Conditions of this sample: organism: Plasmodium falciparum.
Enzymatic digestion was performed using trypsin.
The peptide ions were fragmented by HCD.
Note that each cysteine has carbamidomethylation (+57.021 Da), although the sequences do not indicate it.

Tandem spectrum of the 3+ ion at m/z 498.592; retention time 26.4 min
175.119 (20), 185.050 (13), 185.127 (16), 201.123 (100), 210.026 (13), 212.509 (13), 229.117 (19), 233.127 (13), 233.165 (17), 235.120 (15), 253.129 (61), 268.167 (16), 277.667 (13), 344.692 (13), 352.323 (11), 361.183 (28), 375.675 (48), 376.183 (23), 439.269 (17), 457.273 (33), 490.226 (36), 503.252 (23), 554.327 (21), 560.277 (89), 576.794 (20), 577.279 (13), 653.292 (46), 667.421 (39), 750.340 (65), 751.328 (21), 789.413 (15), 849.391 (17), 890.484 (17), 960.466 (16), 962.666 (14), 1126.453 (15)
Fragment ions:
175.119 y1
201.123 a2
229.117 b2
344.692 y6^2
503.252 y9^2
560.277 y5
576.794 y10^2
789.413 y7
890.484 y8
First choice: DIIFDTTKPSNSR
ID confidence: 99%
Alternative assignments: -
Calculated monoisotopic mass: 1492.7522 Da | Bond coverage: 8 of 12 | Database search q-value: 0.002 | Neutral mass: 1492.754 Da